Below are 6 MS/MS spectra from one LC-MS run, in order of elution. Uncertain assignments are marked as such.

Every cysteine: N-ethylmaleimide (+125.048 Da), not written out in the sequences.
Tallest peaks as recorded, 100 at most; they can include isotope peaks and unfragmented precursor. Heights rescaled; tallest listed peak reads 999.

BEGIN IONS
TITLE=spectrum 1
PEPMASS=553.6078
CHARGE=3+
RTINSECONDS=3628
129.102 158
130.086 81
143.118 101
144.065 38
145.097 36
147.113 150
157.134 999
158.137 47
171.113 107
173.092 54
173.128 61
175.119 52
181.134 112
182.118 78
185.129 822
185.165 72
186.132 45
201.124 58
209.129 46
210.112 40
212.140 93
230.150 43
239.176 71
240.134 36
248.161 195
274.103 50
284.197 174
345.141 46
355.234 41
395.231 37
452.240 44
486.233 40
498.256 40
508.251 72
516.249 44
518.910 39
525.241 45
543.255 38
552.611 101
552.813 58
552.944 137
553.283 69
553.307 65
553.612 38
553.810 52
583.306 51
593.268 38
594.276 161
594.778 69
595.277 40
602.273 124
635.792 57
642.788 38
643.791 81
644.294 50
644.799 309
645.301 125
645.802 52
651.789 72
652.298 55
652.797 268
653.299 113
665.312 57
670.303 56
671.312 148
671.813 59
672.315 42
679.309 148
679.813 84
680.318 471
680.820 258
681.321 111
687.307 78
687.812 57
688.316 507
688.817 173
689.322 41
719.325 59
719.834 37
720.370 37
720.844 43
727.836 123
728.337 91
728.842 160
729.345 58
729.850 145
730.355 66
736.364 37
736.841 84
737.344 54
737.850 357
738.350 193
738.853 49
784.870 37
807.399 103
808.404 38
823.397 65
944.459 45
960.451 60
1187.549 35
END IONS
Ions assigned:
mz,ion
147.113,y1
248.161,y2
395.231,y3
583.306,y5
736.364,y6
823.397,y7
960.451,y8
516.249,y9++
602.273,y11++
652.797,y12++
688.316,y13++
737.850,y14++
185.129,b2
284.197,b3
355.234,b4
129.102,y1-H2O
130.086,y1-NH3
230.150,y2-H2O
593.268,y11-H2O++
643.791,y12-H2O++
679.309,y13-H2O++
728.842,y14-H2O++
157.134,a2
553.612,parent+++
143.118,VA-CO internal
145.097,AT-CO internal
171.113,VA internal
173.092,AT internal
274.103,TGD internal
345.141,ATGD internal
158.137,a2 iso1
186.132,b2 iso1
644.294,y12-H2O++ iso1
653.299,y12++ iso1
679.813,y13-H2O++ iso1
688.817,y13++ iso1
689.322,y13++ iso2
729.345,y14-H2O++ iso1
738.350,y14++ iso1
738.853,y14++ iso2
Assignment: ALVATGDAHSH[Oxidation]TSFTK (outside chance) / ALVATGDAH[Oxidation]SHTSFTK (outside chance)
The peaks do not settle the modification site.

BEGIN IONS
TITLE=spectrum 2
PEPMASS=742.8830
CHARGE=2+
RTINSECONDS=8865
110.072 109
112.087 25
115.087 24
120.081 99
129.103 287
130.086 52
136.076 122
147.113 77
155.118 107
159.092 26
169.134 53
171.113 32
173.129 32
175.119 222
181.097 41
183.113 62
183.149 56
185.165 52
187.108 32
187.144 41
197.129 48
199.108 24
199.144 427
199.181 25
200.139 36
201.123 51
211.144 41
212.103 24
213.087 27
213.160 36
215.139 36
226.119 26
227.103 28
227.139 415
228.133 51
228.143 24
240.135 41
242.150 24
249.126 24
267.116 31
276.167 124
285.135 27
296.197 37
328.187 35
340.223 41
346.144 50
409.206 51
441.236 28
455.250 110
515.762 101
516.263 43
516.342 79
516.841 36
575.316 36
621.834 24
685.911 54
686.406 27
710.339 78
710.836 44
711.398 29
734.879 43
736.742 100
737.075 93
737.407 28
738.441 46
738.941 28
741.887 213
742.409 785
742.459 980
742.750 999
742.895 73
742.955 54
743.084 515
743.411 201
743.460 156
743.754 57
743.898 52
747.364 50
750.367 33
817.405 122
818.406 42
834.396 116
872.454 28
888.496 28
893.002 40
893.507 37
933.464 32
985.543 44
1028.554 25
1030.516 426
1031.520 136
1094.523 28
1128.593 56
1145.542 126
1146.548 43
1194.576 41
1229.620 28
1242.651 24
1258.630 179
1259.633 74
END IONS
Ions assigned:
mz,ion
175.119,y1
276.167,y2
575.316,y5
747.364,y7
834.396,y8
933.464,y9
1030.516,y10
515.762,y10++
1145.542,y11
1258.630,y12
227.139,b2
340.223,b3
455.250,b4
199.144,a2
328.187,VLD internal
112.087,immonium R-NH3
228.143,b2 iso1
516.263,y10++ iso1
1031.520,y10 iso1
1146.548,y11 iso1
1259.633,y12 iso1
Assignment: [Delta:H(2)C(2)]-TVLDPVSGDLADTR (favoured)

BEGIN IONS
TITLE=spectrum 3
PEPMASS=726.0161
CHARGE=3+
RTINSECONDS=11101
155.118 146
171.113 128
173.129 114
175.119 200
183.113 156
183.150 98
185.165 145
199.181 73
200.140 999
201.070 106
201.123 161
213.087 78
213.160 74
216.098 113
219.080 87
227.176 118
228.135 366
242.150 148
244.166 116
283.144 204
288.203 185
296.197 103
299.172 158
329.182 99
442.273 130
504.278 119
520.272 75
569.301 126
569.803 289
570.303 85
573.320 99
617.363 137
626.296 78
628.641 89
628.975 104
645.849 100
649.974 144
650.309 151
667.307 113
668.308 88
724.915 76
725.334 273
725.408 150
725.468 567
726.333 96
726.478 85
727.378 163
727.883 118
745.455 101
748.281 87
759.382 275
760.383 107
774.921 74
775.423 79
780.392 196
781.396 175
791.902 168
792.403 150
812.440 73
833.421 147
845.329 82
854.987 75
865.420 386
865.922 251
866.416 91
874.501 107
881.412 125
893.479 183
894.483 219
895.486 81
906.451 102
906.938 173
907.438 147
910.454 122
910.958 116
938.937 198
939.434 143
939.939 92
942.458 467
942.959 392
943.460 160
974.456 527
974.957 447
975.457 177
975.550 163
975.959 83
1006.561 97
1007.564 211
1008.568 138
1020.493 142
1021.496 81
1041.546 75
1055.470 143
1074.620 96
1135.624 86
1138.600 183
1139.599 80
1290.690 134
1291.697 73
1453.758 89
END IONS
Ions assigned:
mz,ion
175.119,y1
288.203,y2
442.273,y4
573.320,y5
759.382,y7
906.451,y8
1020.493,y9
748.281,b7
845.329,b8
1055.470,b10
760.383,y7 iso1
1021.496,y9 iso1
Assignment: VGEGEM[Oxidation]EPPIVNFGEMGPIR selected as M+2 (probable)

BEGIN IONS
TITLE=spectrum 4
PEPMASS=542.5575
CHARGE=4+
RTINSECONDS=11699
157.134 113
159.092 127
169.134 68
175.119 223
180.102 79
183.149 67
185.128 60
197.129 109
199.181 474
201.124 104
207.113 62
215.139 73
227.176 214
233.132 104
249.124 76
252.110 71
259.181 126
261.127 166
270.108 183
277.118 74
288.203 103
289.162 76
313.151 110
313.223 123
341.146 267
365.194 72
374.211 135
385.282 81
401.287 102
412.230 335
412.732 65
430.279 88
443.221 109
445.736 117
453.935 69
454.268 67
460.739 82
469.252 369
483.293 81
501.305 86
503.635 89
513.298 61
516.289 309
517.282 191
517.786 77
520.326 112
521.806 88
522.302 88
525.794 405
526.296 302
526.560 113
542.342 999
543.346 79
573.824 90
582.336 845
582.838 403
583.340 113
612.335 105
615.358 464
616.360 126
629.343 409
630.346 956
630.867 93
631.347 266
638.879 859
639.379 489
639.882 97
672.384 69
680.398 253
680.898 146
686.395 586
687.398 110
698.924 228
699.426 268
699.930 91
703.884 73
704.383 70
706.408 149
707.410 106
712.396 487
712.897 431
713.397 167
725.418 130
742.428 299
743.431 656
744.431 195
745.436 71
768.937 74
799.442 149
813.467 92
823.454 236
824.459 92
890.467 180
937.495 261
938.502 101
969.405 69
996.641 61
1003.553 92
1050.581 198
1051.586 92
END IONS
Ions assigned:
mz,ion
175.119,y1
289.162,y2
516.289,y4
615.358,y5
686.395,y6
823.454,y7
412.230,y7++
937.495,y8
469.252,y8++
1050.581,y9
525.794,y9++
582.336,y10++
638.879,y11++
712.396,y12++
768.937,y13++
313.223,b3
501.305,b5
630.346,b6
743.431,b7
890.467,b8
445.736,b8++
1003.553,b9
672.384,b12++
460.739,y8-NH3++
517.282,y9-NH3++
573.824,y10-NH3++
680.398,y12-CH4SO++
703.884,y12-NH3++
483.293,b5-H2O
612.335,b6-H2O
725.418,b7-H2O
157.134,AI-CO internal
185.128,AI internal
199.181,LL-CO internal
201.124,IS internal
227.176,LL internal
233.132,IM[Oxidation]-CO internal
252.110,NH internal
261.127,IM[Oxidation] internal
365.194,LNH internal
374.211,IM[Oxidation]L internal
412.732,y7++ iso1
517.786,y9-NH3++ iso1
526.296,y9++ iso1
582.838,y10++ iso1
583.340,y10++ iso2
616.360,y5 iso1
631.347,b6 iso1
639.379,y11++ iso1
639.882,y11++ iso2
680.898,y12-CH4SO++ iso1
687.398,y6 iso1
704.383,y12-NH3++ iso1
712.897,y12++ iso1
713.397,y12++ iso2
744.431,b7 iso1
745.436,b7 iso2
824.459,y7 iso1
938.502,y8 iso1
1051.586,y9 iso1
Assignment: KAISTEIM[Oxidation]LLLNHAVNINR selected as M+1 (secure)

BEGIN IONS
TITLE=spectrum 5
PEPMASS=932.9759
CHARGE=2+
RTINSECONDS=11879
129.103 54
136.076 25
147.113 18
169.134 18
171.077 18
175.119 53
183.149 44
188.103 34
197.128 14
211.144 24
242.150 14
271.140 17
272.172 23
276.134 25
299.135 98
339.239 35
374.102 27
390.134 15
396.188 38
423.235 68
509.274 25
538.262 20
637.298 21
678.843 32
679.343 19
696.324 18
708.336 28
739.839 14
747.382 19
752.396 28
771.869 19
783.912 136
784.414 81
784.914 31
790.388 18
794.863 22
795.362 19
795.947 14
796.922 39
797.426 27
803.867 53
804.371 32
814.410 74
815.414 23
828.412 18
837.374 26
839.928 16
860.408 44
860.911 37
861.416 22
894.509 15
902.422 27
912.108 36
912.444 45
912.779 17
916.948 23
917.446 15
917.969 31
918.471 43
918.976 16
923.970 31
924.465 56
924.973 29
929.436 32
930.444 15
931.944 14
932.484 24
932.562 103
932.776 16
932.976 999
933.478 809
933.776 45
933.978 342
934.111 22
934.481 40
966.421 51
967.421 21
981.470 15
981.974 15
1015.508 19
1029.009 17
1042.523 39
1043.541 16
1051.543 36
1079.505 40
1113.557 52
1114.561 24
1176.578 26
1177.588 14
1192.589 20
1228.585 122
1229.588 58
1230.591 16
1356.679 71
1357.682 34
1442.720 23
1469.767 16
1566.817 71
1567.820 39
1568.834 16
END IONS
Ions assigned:
mz,ion
175.119,y1
423.235,y3
538.262,y4
814.410,y6
929.436,y7
1042.523,y8
1113.557,y9
1228.585,y10
1356.679,y11
678.843,y11++
1469.767,y12
1566.817,y13
783.912,y13++
171.077,b2
299.135,b3
396.188,b4
509.274,b5
752.396,b7
1051.543,b10
1442.720,b13
271.140,a3
923.970,parent-H2O++
924.465,parent-NH3++
932.976,parent++
183.149,PI-CO internal
211.144,PI internal
339.239,PIK internal
136.076,immonium Y
679.343,y11++ iso1
784.414,y13++ iso1
784.914,y13++ iso2
815.414,y6 iso1
924.973,parent-NH3++ iso1
930.444,y7 iso1
933.478,parent++ iso1
933.978,parent++ iso2
934.481,parent++ iso3
1114.561,y9 iso1
1229.588,y10 iso1
1230.591,y10 iso2
1357.682,y11 iso1
1567.820,y13 iso1
1568.834,y13 iso2
Assignment: [Delta:H(2)C(2)]-SGQPIKDALDYIDFTR (favoured)

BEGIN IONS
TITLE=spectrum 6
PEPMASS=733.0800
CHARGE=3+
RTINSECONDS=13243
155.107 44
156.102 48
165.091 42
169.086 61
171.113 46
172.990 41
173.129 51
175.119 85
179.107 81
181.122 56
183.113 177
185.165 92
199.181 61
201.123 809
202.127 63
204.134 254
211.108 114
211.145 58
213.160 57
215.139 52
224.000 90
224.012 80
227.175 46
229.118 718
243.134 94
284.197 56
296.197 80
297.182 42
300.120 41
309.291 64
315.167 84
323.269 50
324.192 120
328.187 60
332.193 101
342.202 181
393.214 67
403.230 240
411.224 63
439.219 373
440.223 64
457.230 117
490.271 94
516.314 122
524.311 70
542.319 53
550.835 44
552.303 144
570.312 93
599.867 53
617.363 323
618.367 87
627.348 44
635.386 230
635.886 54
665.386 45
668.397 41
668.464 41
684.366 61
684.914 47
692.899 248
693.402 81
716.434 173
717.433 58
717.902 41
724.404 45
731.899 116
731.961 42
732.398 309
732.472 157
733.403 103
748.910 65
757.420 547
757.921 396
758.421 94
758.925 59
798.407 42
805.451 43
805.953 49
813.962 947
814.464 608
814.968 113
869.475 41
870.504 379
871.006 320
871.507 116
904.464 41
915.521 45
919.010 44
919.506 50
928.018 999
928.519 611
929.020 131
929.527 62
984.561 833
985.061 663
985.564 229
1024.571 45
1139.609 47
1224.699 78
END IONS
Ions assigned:
mz,ion
204.134,y2
332.193,y3
403.230,y4
516.314,y5
617.363,y6
716.434,y7
599.867,y11++
635.386,y12++
692.899,y13++
757.420,y14++
813.962,y15++
870.504,y16++
928.018,y17++
984.561,y18++
229.118,b2
342.202,b3
457.230,b4
570.312,b5
684.366,b12++
315.167,y3-NH3
748.910,y14-NH3++
805.451,y15-NH3++
919.010,y17-H2O++
211.108,b2-H2O
324.192,b3-H2O
439.219,b4-H2O
552.303,b5-H2O
665.386,b6-H2O
201.123,a2
542.319,a5
171.113,AV internal
185.165,VI-CO internal
199.181,LL-CO internal
213.160,VI internal
215.139,TL internal
227.175,LL internal
243.134,LE internal
328.187,VID internal
202.127,a2 iso1
440.223,b4-H2O iso1
618.367,y6 iso1
635.886,y12++ iso1
693.402,y13++ iso1
717.433,y7 iso1
757.921,y14++ iso1
758.421,y14++ iso2
758.925,y14++ iso3
805.953,y15-NH3++ iso1
814.464,y15++ iso1
814.968,y15++ iso2
871.006,y16++ iso1
871.507,y16++ iso2
919.506,y17-H2O++ iso1
928.519,y17++ iso1
929.020,y17++ iso2
929.527,y17++ iso3
985.061,y18++ iso1
985.564,y18++ iso2
Assignment: EVIDLLEDAVRNLVTLAQGK selected as M+1 (secure)

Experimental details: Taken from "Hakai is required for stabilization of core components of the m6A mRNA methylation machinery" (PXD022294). Organism: Drosophila melanogaster. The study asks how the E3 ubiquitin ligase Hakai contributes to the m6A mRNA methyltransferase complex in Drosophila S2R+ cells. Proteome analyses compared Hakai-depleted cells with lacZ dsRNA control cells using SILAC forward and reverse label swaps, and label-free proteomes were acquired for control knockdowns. Experimental condition: strain: S2R+; material: cells; genotype: control knockdown (lacZ dsRNA). Proteins were cut into peptides with trypsin. MS/MS on Q Exactive Plus, fragmentation by HCD.